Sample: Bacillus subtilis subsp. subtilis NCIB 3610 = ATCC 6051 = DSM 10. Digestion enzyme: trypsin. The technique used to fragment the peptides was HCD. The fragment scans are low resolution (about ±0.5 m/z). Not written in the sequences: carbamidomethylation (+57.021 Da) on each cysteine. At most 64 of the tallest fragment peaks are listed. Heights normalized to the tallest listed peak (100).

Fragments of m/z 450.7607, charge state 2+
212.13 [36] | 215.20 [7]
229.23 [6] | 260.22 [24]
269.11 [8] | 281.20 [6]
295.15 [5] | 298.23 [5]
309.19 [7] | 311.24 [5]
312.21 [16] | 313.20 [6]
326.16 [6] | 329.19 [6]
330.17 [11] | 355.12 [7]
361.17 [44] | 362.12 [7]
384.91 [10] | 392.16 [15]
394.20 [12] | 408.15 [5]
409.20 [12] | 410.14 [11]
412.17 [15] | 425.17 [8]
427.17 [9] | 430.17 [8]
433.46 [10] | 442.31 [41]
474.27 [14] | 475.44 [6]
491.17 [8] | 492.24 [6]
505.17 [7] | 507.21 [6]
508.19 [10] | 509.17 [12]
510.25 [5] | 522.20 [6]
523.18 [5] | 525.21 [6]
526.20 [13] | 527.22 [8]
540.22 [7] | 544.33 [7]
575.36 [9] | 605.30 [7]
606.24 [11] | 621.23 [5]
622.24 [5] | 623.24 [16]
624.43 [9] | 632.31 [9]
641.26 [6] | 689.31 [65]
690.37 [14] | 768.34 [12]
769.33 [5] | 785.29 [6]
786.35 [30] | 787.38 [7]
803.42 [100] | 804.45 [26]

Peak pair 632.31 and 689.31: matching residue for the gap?
The distance between the peaks is 57.00, which fits the residue mass of glycine (G), 57.02.

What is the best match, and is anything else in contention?
PNGGTITIK, 99%

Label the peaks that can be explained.
260.22 is y2, 361.17 is y3, 474.27 is y4, 575.36 is y5, 632.31 is y6, 689.31 is y7, 803.42 is y8, 212.13 is b2, 269.11 is b3, 326.16 is b4, 427.17 is b5, 540.22 is b6, 641.26 is b7, 786.35 is y8-17, 409.20 is b5-18, 522.20 is b6-18, 623.24 is b7-18, 362.12 is y3 isotope, 475.44 is y4 isotope, 690.37 is y7 isotope, 787.38 is y8-17 isotope, 804.45 is y8 isotope

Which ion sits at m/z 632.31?
The peak at m/z 632.31 is y6: the last 6 residues (GTITIK), charge 1+.

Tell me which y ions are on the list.
y2, y3, y4, y5, y6, y7 and y8.

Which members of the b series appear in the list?
b2, b3, b4, b5, b6 and b7.

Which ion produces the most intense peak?
m/z 803.42: y8, the last 8 residues (NGGTITIK), charge 1+.